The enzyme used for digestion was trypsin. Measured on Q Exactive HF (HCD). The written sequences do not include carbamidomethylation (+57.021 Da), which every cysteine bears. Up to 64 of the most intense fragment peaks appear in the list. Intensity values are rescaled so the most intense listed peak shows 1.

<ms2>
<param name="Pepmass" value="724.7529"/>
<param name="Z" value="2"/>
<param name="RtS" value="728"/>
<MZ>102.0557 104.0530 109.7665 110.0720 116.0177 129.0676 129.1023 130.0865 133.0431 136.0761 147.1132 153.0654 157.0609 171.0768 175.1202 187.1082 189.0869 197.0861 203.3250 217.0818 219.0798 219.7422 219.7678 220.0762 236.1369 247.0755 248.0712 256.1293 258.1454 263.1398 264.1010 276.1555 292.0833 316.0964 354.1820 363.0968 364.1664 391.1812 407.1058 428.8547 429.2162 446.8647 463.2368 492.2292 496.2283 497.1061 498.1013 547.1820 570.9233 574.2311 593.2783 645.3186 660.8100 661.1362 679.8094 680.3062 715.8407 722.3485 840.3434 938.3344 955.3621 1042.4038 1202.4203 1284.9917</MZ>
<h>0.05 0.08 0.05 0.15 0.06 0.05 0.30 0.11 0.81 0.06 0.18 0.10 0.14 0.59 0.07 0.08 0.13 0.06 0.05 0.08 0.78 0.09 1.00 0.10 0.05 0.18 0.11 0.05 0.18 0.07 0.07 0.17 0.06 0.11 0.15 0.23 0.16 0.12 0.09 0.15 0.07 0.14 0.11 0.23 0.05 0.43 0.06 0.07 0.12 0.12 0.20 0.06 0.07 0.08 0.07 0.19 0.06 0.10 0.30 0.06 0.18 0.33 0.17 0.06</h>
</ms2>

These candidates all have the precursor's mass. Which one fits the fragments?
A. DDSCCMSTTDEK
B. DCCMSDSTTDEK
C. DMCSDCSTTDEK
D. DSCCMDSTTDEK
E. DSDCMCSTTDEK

DMCSDCSTTDEK, option C.

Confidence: 99%
Fragment matches: 102.0557 -> imm(E); 104.0530 -> imm(M); 129.1023 -> y1-H2O+; 130.0865 -> y1-NH3+; 133.0431 -> imm(C(cam)); 147.1132 -> y1+; 219.0798 -> a2+; 247.0755 -> b2+; 258.1454 -> y2-H2O+; 276.1555 -> y2+; 363.0968 -> internal CSD; 391.1812 -> y3+; 407.1058 -> b3+; 492.2292 -> y4+; 593.2783 -> y5+; 680.3062 -> y6+; 840.3434 -> y7+; 938.3344 -> y8-NH3+; 955.3621 -> y8+; 1042.4038 -> y9+; 1202.4203 -> y10+